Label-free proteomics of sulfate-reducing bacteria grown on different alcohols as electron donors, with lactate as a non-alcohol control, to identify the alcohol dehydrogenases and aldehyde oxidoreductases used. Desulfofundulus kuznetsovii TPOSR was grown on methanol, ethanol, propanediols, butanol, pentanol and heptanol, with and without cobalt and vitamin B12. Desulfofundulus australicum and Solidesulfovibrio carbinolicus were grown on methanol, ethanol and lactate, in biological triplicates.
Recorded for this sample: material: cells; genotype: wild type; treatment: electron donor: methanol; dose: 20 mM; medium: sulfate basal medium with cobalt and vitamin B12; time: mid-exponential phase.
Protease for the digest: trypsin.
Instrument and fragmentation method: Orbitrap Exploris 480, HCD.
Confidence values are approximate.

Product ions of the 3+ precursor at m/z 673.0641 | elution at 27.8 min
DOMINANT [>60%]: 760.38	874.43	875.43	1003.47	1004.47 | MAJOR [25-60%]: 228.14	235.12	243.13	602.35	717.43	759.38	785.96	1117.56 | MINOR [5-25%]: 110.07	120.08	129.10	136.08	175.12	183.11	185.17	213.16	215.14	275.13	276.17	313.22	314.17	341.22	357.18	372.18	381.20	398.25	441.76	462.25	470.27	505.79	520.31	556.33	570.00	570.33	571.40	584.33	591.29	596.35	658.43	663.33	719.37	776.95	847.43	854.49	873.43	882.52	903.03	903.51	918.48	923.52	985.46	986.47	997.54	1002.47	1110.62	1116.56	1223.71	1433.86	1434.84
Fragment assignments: {"175.12": "y1", "571.40": "y5", "658.43": "y6", "398.25": "y7++", "882.52": "y8", "441.76": "y8++", "997.54": "y9", "1110.62": "y10", "1223.71": "y11", "1433.86": "y13", "717.43": "y13++", "785.96": "y14++", "854.49": "y15++", "570.00": "y15+++", "903.03": "y16++", "602.35": "y16+++", "213.16": "b2", "584.33": "b5", "776.95": "y14-H2O++", "185.17": "a2", "372.18": "int PHH", "110.07": "immonium H", "570.33": "y15+++ M+1"}
Best match: VLPHHPLLLDSHSLGLIR (prob. 99%)
PTMs: none; Formula: C93H153N27O23; Calculated monoisotopic mass: 2016.1633 Da; Precursor mass error: +3.6 ppm; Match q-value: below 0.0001; Protein match: Alpha-glucan phosphorylase (C3Y92_19675, A0A4P6HPV6); Residues: 834-851; Observed mass: 2016.170 Da; Stretches of unproven order: V1-L2, P6-L7, L14-I17
Probably mixed in: AGVIENPAEWTR, charge 2, m/z 671.85; its peaks: b3 228.14, y2 276.17, b4 341.22, y3 462.25, b5 470.27, y4 591.29, y6 759.38, y7 873.43, y8 1002.47